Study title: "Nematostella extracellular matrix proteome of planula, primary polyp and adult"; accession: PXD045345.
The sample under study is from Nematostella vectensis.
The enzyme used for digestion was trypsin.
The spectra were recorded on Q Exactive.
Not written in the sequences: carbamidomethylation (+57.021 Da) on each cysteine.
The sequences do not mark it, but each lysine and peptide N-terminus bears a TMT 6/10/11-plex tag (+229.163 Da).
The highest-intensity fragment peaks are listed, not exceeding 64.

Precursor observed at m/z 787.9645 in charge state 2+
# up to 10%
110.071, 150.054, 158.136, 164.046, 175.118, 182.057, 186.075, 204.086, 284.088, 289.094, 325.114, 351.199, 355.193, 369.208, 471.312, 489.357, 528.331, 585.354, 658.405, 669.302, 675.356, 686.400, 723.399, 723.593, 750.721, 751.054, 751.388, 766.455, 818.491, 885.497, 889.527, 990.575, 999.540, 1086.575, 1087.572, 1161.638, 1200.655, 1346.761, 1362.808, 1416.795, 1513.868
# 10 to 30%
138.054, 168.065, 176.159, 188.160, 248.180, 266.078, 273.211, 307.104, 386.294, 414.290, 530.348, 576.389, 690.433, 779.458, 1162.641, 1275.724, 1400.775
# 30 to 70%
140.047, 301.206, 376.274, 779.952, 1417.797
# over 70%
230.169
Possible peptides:
  AIGNTAQNSLK, 0.99
Modifications: only the fixed ones
Elemental formula: C62[13C]8H121N17[15N]2O21
Share of listed intensity explained: 44%
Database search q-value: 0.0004
Interpreted peaks:
  230.169 tag ion
  301.206 b1
  376.274 y1
  414.290 b2
  273.211 a1
  779.458 prec-NH3++
  576.389 y3
  690.433 y4
  386.294 a2
  585.354 b4
  489.357 y2
  1161.638 y9
  889.527 y6
  686.400 b5
  471.312 b3
  818.491 y5
  999.540 b8
  885.497 b7
  1086.575 b9
  658.405 a5
  990.575 y7